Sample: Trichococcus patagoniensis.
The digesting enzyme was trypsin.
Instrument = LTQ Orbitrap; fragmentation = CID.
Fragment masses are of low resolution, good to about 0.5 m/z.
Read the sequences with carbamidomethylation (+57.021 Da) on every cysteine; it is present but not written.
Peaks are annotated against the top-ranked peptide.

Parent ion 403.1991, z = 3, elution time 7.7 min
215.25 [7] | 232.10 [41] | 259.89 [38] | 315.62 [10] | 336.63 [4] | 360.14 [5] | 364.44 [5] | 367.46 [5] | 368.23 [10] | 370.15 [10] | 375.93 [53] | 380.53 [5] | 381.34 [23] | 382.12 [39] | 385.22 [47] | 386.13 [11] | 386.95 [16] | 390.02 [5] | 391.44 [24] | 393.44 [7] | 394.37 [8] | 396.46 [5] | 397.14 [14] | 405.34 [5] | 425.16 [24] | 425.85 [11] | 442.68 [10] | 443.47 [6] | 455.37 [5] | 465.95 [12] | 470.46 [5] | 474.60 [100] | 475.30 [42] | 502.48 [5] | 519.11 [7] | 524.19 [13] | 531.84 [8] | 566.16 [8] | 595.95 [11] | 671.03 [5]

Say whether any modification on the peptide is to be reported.
Yes. Modification entry: oxidation on M7.

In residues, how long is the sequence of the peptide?
The peptide has 10 residues.

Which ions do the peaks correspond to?
474.60 (y_8++) | 232.10 (a_2+) | 382.12 (y_6++) | 425.16 (y_7++) | 524.19 (y_9++) | 465.95 (y_8-H2O++)

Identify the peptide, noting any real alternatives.
CVVSNEM(+15.99)KPK
Est. probability: 98%
Alternatives: n/a

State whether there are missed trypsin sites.
The peptide contains none.